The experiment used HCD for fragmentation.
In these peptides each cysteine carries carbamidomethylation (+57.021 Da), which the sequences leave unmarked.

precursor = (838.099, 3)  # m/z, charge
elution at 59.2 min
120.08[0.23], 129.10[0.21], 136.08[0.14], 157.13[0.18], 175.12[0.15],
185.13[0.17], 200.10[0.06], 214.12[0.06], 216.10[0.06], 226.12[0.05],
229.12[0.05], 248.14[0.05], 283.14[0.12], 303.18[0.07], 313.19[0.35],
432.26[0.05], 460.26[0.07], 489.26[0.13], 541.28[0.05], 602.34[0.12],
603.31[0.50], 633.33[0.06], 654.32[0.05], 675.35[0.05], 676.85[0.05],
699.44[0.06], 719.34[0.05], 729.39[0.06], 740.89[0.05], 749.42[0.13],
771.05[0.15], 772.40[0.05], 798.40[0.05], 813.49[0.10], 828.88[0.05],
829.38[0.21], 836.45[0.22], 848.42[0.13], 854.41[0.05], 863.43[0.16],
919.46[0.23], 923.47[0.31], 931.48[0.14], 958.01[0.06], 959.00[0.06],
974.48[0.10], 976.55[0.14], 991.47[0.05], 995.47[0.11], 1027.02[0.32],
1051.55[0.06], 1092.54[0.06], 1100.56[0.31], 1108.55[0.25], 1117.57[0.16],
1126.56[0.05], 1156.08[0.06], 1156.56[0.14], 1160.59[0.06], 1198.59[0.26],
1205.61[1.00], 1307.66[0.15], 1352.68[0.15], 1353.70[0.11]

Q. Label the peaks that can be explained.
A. 175.12 [y_1]; 303.18 [y_2]; 489.26 [y_3]; 602.34 [y_4]; 749.42 [y_5]; 836.45 [y_6]; 923.47 [y_7]; 1051.55 [y_8]; 1108.55 [y_9]; 1205.61 [y_10]; 603.31 [y_10(2+)]; 1352.68 [y_11]; 676.85 [y_11(2+)]; 740.89 [y_12(2+)]; 798.40 [y_13(2+)]; 919.46 [y_15(2+)]; 1027.02 [y_17(2+)]; 1100.56 [y_18(2+)]; 185.13 [b_2]; 313.19 [b_3]; 460.26 [b_4]; 675.35 [b_6]; 1160.59 [b_10]; 1307.66 [b_11]; 854.41 [y_14-NH3(2+)]; 974.48 [y_16-H2O(2+)]; 1156.08 [y_19-NH3(2+)]; 157.13 [a_2]; 432.26 [a_4]; 200.10 [internal AQ]; 216.10 [internal SQ]; 283.14 [internal PGQ]; 120.08 [immonium F]

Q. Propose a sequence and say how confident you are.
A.
#1 LAQFSQLEDKFPGQSSFLWQR (very strong, 99%)

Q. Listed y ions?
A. y1, y2, y3, y4, y5, y6, y7, y8, y9, y10, y11, y12, y13, y15, y17 and y18.